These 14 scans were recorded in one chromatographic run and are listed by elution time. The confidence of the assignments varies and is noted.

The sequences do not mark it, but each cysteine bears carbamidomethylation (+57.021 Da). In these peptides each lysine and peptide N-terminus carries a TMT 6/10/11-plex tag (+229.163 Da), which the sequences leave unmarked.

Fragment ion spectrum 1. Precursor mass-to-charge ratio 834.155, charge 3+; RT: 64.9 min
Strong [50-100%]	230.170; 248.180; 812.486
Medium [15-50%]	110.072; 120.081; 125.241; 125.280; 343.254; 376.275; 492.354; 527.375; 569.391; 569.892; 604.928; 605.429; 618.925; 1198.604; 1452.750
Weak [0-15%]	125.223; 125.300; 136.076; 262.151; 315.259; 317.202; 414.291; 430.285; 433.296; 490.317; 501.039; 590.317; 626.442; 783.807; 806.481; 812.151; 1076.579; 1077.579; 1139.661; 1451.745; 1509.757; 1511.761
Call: IAIVKPGVPM(ox)EIALNSESR picked at isotope +2, 90%
Mods: oxidation on M10
Explained intensity: 53%
Bonds covered: 8 of 18
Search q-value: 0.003
Order not fixed by the main ion series: P6-G7, P9-E17, S18-R19
Ions assigned:
230.170  intact tag
262.151  y2
315.259  a1
343.254  b1
414.291  b2
492.354  b5^2+
527.375  b3
569.391  b7^2+
569.892  b7^2+ iso1
618.925  b8^2+
626.442  b4
812.151  prec-CH4SO^3+
812.486  prec-CH4SO^3+ iso1
1198.604  y11-CH4SO
1451.745  y14-CH4SO
1452.750  y14-CH4SO iso1

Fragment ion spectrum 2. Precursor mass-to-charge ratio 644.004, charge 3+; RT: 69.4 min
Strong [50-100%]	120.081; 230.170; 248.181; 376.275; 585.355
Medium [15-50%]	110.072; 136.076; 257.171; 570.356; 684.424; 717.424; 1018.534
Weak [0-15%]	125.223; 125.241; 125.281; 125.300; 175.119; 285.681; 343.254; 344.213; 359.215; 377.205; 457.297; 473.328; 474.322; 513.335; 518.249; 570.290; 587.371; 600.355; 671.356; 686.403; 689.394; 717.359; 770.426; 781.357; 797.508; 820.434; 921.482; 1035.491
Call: M(ox)PCFFNGIFGHK picked at isotope +1, 98%
Mods: oxidation on M1
Explained intensity: 49%
Bonds covered: 6 of 11
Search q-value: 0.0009
Order not fixed by the main ion series: P2-F4, F5-I8
Ions assigned:
110.072  Imm-H
120.081  Imm-F
230.170  intact tag
257.171  y2^2+
285.681  y3^2+
359.215  y4^2+
376.275  y1
377.205  b1
513.335  y2
570.290  b3-CH4SO
570.356  y3
717.359  b4-CH4SO
717.424  y4
781.357  b4
1035.491  b7-CH4SO

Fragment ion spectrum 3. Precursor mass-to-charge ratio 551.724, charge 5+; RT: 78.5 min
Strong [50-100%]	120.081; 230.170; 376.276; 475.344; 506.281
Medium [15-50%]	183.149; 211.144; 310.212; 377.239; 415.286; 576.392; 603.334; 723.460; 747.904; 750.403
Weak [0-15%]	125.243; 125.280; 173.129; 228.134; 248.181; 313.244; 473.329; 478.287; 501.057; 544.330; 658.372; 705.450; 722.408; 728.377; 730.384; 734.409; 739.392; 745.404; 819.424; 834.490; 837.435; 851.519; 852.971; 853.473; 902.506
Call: FEPFSNEGKPLVVQFTVK picked at isotope +1, 99%
Mods: only the fixed ones
Explained intensity: 90%
Bonds covered: 13 of 17
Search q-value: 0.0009
Order not fixed by the main ion series: N6-K9, P10-L11
Ions assigned:
120.081  Imm-F
183.149  int PL-CO
211.144  int PL
228.134  int VQ
230.170  intact tag
310.212  int PLV
376.276  y1
377.239  b1
415.286  int GK
475.344  y2
478.287  a2
506.281  b2
544.330  int EGK
576.392  y3
603.334  b3
658.372  int NEGK
705.450  y4-H2O
722.408  a4
723.460  y4
739.392  b9-NH3^2+
747.904  b9^2+
750.403  b4
819.424  b5-H2O
834.490  y5-NH3
837.435  b5
851.519  y5
852.971  b11^2+
853.473  b11^2+ iso1
902.506  b12^2+

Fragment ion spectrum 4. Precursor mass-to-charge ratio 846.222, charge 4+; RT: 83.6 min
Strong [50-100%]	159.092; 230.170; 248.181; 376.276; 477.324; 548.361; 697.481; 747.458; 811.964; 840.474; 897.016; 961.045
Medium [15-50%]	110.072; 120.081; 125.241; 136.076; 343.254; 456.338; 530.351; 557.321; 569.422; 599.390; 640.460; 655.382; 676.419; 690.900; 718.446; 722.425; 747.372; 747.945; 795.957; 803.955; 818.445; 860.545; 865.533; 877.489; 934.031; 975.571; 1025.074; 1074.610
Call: FYESKPVALEGLQQVN(deam)SWVAQATK, 70% or FYESKPVALEGLQQVNSWVAQATK picked at isotope +1, 20%
The 1 Da shift has two readings: isotope or deamidation.
Ions assigned for the leading candidate:
120.081  Imm-F
136.076  Imm-Y
159.092  Imm-W
230.170  intact tag
376.276  y1
477.324  y2
530.351  y3-H2O
548.361  y3
557.321  b5^2+
655.382  b7^2+
676.419  y4
690.900  b8^2+
747.458  y5
811.964  b10^2+
840.474  b11^2+
897.016  b12^2+
961.045  b13^2+
1025.074  b14^2+
1074.610  b15^2+

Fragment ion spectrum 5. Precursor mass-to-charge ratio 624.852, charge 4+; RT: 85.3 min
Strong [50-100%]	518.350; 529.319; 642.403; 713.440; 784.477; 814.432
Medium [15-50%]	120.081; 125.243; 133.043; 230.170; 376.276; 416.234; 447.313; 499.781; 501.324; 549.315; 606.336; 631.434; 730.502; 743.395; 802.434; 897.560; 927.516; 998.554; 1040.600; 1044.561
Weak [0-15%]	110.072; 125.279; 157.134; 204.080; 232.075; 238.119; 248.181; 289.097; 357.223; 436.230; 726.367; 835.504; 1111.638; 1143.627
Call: EGLIAAICAGPTALLAHGIGFGR picked at isotope +2, 99%
Mods: only the fixed ones
Explained intensity: 64%
Bonds covered: 14 of 22
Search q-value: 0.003
Order not fixed by the main ion series: E1-G2, C8-T12, G20-R23
Ions assigned:
110.072  Imm-H
120.081  Imm-F
133.043  Imm-C(cam)
204.080  int CA-CO
230.170  intact tag
232.075  int CA
289.097  int CAG
416.234  b2
436.230  y4
501.324  a3
529.319  b3
549.315  y5
606.336  y6
642.403  b4
713.440  b5
726.367  y7-NH3
743.395  y7
784.477  b6
814.432  y8
897.560  b7
927.516  y9
1040.600  y10
1111.638  y11

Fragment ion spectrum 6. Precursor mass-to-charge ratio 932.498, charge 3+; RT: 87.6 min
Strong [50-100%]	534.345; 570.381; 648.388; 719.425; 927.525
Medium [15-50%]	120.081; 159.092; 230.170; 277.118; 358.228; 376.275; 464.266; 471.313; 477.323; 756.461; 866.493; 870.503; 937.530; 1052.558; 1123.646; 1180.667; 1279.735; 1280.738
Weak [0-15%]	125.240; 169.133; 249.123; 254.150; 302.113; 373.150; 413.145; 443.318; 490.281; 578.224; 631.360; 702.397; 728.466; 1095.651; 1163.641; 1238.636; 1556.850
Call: QIVWNGPVGVFEWDAFANGTK picked at isotope +2, 99%
Mods: only the fixed ones
Explained intensity: 94%
Bonds covered: 18 of 20
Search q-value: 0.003
Order not fixed by the main ion series: P7-V8, F11-E12
Ions assigned:
120.081  Imm-F
159.092  Imm-W
230.170  intact tag
249.123  int FE-CO
254.150  int GPV
277.118  int FE
302.113  int WD
358.228  b1
373.150  int WDA
376.275  y1
443.318  a2
471.313  b2
477.323  y2
534.345  y3
570.381  b3
578.224  int FEWD
631.360  y4-NH3
648.388  y4
702.397  y5-NH3
719.425  y5
728.466  a4
756.461  b4
866.493  y6
870.503  b5
927.525  b6
937.530  y7
1052.558  y8
1095.651  a8
1123.646  b8
1163.641  b9-NH3
1180.667  b9
1238.636  y9
1279.735  b10
1280.738  b10 iso1

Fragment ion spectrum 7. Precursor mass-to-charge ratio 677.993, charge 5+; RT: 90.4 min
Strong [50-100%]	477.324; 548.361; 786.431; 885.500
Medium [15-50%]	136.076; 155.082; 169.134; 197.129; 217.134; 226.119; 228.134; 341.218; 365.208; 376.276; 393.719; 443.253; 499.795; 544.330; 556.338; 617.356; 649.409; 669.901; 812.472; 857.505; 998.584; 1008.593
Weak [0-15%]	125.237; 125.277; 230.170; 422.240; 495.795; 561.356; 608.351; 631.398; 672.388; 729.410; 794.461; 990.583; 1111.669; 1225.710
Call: LSGGQGGVIINIASLAGLGPFPGAPVYTATK picked at isotope +1, 99%
Mods: only the fixed ones
Explained intensity: 83%
Bonds covered: 15 of 30
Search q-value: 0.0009
Order not fixed by the main ion series: L1-G4, I12-F21, P22-A24, P25-V26
Ions assigned:
136.076  Imm-Y
155.082  int GP
169.134  int PV-CO
197.129  int PV
226.119  int PGA
228.134  int IN
230.170  intact tag
341.218  int IIN
376.276  y1
422.240  int PGAPV
477.324  y2
495.795  y7-H2O^2+
544.330  b4
548.361  y3
608.351  y10-H2O^2+
617.356  y10^2+
631.398  y4-H2O
649.409  y4
672.388  b5
729.410  b6
786.431  b7
794.461  y5-H2O
812.472  y5
857.505  a8
885.500  b8
990.583  y7-H2O
998.584  b9
1008.593  y7
1111.669  b10
1225.710  b11

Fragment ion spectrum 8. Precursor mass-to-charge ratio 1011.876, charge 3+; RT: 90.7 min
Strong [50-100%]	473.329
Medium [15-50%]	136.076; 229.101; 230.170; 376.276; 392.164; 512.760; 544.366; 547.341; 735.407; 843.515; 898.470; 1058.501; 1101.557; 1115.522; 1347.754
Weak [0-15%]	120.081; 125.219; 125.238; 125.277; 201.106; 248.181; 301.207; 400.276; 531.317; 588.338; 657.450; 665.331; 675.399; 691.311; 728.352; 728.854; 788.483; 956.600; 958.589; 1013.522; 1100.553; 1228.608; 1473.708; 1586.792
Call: AVMGFYCGLTSGLVPMYIGEIAPK picked at isotope +1, 90%
Mods: only the fixed ones
Explained intensity: 76%
Bonds covered: 18 of 23
Order not fixed by the main ion series: T10-G12, P15-Y17, G19-E20
Ions assigned:
120.081  Imm-F
136.076  Imm-Y
201.106  int PM-CO
229.101  int PM
230.170  intact tag
301.207  b1
376.276  y1
392.164  int PMY
400.276  b2
473.329  y2
531.317  b3
544.366  y3
588.338  b4
657.450  y4
691.311  int PMYIGE
735.407  b5
843.515  y6
898.470  b6
956.600  y7
1058.501  b7
1115.522  b8
1228.608  b9
1347.754  y10
1473.708  b12
1586.792  b13

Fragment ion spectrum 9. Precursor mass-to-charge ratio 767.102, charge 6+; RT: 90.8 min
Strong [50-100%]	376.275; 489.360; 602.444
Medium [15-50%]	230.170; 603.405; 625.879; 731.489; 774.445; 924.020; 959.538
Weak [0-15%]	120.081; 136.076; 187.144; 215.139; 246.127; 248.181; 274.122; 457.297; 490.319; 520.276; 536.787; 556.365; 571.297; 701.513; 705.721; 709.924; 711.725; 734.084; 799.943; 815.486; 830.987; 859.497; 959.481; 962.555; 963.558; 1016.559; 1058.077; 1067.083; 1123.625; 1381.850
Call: VQVYSSKPAELGEANTLICLVQAFHPPEITIELLK picked at isotope +2, 95%
Mods: only the fixed ones
Explained intensity: 79%
Bonds covered: 17 of 34
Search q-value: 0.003
Order not fixed by the main ion series: V1-Q2, Y4-K7, P8-A9, I18-H25, P26-I31
Ions assigned:
120.081  Imm-F
136.076  Imm-Y
187.144  int TL-CO
215.139  int TL
230.170  intact tag
246.127  int IC-CO
274.122  int IC
376.275  y1
457.297  b2
489.360  y2
556.365  b3
602.444  y3
625.879  b7^2+
709.924  b9^2+
731.489  y4
774.445  b10^2+
830.987  b11^2+
859.497  b12^2+
924.020  b13^2+
959.538  b14^2+
1016.559  b15^2+
1058.077  b16-H2O^2+
1067.083  b16^2+
1123.625  b17^2+
1381.850  y10

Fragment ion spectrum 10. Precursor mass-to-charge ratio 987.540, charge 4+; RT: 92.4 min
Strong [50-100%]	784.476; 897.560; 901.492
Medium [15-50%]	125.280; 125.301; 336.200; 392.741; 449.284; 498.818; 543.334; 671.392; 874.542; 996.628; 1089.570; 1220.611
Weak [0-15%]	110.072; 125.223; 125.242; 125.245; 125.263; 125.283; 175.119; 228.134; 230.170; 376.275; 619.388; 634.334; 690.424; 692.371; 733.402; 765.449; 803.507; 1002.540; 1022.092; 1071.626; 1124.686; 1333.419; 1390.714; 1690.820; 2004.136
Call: EAIQLIVQIAAAN(deam)GIGHLVIGQDGIMSTPAVSCVIR picked at isotope +2, 90%
Mods: deamidation on N13
Explained intensity: 63%
Bonds covered: 17 of 35
Order not fixed by the main ion series: E1-I3, I9-L18, G21-D23, G24-I25, P29-A30, S32-I35
Ions assigned:
110.072  Imm-H
175.119  y1
228.134  int VQ
230.170  intact tag
543.334  b3
634.334  y5
671.392  b4
733.402  y6
784.476  b5
897.560  b6
901.492  y8
996.628  b7
1002.540  y9
1022.092  b18^2+
1071.626  b19^2+
1089.570  y10
1124.686  b8
1220.611  y11
1390.714  y13
1690.820  y16

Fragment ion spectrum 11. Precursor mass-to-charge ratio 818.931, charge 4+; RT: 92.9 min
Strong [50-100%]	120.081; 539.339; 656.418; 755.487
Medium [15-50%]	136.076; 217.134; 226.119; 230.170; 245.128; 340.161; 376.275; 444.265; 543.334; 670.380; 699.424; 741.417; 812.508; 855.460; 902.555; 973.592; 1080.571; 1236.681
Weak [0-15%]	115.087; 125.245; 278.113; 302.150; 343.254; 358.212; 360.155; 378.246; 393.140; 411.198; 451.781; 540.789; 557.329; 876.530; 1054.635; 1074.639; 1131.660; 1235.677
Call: VDVIVFATGYNYDFPFLPQNAMYK picked at isotope +2, 95%
Mods: only the fixed ones
Explained intensity: 85%
Bonds covered: 14 of 23
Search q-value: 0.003
Order not fixed by the main ion series: V1-D2, Y10-L17, P18-Q19
Ions assigned:
120.081  Imm-F
136.076  Imm-Y
217.134  int FP-CO
226.119  int PQ
230.170  intact tag
245.128  int FP
278.113  int YN
340.161  int PQN
358.212  int PFL
360.155  int DFP
376.275  y1
393.140  int NYD
411.198  int PQNA
444.265  b2
539.339  y2
540.789  y7^2+
543.334  b3
656.418  b4
670.380  y3
741.417  y4
755.487  b5
855.460  y5
902.555  b6
973.592  b7
1074.639  b8
1080.571  y7
1131.660  b9

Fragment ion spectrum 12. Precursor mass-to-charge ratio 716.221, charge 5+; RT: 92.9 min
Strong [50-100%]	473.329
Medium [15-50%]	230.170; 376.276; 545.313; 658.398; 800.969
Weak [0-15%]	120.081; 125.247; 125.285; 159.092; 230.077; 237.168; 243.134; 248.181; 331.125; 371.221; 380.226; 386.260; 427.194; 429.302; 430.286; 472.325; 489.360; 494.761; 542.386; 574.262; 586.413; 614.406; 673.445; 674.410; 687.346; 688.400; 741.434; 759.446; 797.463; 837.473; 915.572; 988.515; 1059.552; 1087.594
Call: SLDLTNDALAKPSQNFLFLIELSLPK picked at isotope +2, 98%
Mods: only the fixed ones
Explained intensity: 83%
Bonds covered: 13 of 25
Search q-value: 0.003
Order not fixed by the main ion series: S1-L2, N6-D7, L9-K11, P12-F16, L17-I20, E21-L22
Ions assigned:
120.081  Imm-F
230.077  int ND
230.170  intact tag
237.168  y2^2+
243.134  int IE
331.125  int TND
376.276  y1
427.194  int PSQN
429.302  int AK
430.286  b2
473.329  y2
542.386  int LAK
545.313  b3
574.262  int PSQNF
586.413  y3
658.398  b4
673.445  y4
687.346  int PSQNFL
741.434  b5-H2O
759.446  b5
800.969  b11^2+
915.572  y6
988.515  b7
1059.552  b8
1087.594  b16^2+

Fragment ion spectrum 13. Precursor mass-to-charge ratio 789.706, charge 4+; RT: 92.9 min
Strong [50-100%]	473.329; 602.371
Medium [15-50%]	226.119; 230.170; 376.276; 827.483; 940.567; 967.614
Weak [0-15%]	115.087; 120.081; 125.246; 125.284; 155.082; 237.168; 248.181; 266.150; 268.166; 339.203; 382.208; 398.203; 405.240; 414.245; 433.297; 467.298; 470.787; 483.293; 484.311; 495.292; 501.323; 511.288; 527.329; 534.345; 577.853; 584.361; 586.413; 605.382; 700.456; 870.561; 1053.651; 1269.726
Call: LSATPQLLTDFFNPSVNLPGLNLPK picked at isotope +1, 95%
Mods: only the fixed ones
Explained intensity: 84%
Bonds covered: 12 of 24
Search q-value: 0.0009
Order not fixed by the main ion series: L1-A3, P5-Q6, T9-D10, F11-L18, G20-L21
Ions assigned:
120.081  Imm-F
155.082  int PG
226.119  int PQ
230.170  intact tag
237.168  y2^2+
268.166  int LPG
339.203  int PQL
376.276  y1
382.208  int NLPG
398.203  int ATPQ
473.329  y2
484.311  y7^2+
495.292  int PGLNL
501.323  b3
511.288  int PSVNL
584.361  b4-H2O
586.413  y3
602.371  b4
700.456  y4
827.483  b6
870.561  y6
940.567  b7
967.614  y7
1053.651  b8
1269.726  b10

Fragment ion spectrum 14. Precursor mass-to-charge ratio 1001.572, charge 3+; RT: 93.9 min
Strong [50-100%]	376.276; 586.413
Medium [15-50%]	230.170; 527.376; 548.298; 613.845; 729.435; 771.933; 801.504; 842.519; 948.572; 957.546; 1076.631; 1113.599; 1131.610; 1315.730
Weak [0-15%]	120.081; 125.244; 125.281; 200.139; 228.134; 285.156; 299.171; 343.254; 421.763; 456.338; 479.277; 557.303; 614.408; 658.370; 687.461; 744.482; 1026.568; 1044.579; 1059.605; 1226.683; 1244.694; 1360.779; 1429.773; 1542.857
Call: LLASDLDSSLANLVGNLQFGGTPIK picked at isotope +1, 99%
Mods: only the fixed ones
Explained intensity: 84%
Bonds covered: 21 of 24
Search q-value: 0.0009
Order not fixed by the main ion series: G15-L17, P23-I24
Ions assigned:
120.081  Imm-F
200.139  int NL-CO
228.134  int NL
230.170  intact tag
285.156  int GNL
299.171  int LAN
343.254  b1
376.276  y1
456.338  b2
527.376  b3
586.413  y3
614.408  b4
687.461  y4
729.435  b5
744.482  y5
801.504  y6
842.519  b6
948.572  y7
957.546  b7
1026.568  b8-H2O
1044.579  b8
1059.605  y8-NH3
1076.631  y8
1113.599  b9-H2O
1131.610  b9
1226.683  b10-H2O
1244.694  b10
1315.730  b11
1360.779  y11
1429.773  b12
1542.857  b13

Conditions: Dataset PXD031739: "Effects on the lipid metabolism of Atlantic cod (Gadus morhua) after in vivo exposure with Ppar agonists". Organism: Gadus morhua. Juvenile male Atlantic cod were injected with the Ppar agonists WY-14,643 or GW501516 at low and high dose, or with solvent control. Liver proteomics with TMT 10-plex labelling was used to study effects on lipid metabolism. The sample: material: liver. The peptides come from proteins digested with trypsin. Instrument = Q Exactive; fragmentation = HCD.